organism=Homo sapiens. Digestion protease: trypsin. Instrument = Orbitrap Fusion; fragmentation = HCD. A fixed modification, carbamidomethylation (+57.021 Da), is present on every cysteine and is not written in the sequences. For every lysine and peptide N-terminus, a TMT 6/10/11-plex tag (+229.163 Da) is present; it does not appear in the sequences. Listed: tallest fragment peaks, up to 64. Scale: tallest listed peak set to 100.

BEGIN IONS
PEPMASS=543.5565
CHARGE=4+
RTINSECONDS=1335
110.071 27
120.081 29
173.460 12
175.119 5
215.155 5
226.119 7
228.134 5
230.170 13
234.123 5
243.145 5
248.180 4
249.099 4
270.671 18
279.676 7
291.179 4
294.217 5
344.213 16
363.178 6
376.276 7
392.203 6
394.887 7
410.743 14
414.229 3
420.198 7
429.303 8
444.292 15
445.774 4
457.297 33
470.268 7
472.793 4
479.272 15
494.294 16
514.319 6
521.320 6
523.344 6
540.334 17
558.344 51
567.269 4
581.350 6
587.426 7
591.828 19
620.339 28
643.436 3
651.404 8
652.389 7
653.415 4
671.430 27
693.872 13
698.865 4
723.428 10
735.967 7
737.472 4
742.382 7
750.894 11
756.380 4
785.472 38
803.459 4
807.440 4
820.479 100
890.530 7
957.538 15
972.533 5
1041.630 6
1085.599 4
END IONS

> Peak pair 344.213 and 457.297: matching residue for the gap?
The distance between the peaks is 113.084, which fits the residue mass of leucine or isoleucine (L/I), 113.084.

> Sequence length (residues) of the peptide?
Residue count: 18.

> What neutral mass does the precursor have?
2170.197 Da, found by subtracting 1.00728 from the m/z and multiplying the difference by 4.

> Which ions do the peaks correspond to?
110.07 [imm. H]; 120.08 [imm. F]; 175.12 [y_1]; 226.12 [internal PQ]; 228.13 [internal LN]; 230.17 [cleaved tag]; 291.18 [y_5^2]; 344.21 [b_1]; 363.18 [internal PQH]; 394.89 [y_11^3]; 410.74 [y_8^2]; 420.20 [internal GPQH]; 429.30 [a_2]; 444.29 [y_4]; 457.30 [b_2]; 479.27 [y_9^2]; 540.33 [b_3-18]; 558.34 [b_3]; 581.35 [y_5]; 591.83 [y_11^2]; 620.34 [y_12^2]; 643.44 [a_4]; 652.39 [y_6]; 653.42 [b_4-18]; 671.43 [b_4]; 693.87 [y_13^2]; 723.43 [y_7]; 742.38 [y_14-17^2]; 750.89 [y_14^2]; 785.47 [b_5]; 803.46 [y_8-17]; 807.44 [y_15^2]; 820.48 [y_8]; 957.54 [y_9]; 972.53 [b_7-17]; 1085.60 [y_10]

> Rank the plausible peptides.
1. NITLNFGPQHPAAHGVLR (secure, 99%)

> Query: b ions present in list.
b1, b2, b3, b4 and b5.

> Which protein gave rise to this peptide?
NADH dehydrogenase [ubiquinone] iron-sulfur protein 2, mitochondrial (NDUFS2, O75306), residues 79 to 96.

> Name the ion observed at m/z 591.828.
The peak at m/z 591.828 is the ion y_11^2, which here means the last 11 residues (PQHPAAHGVLR), charge 2+.

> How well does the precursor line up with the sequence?
Compared with the calculated m/z (543.5563), the error amounts to +0.3 ppm.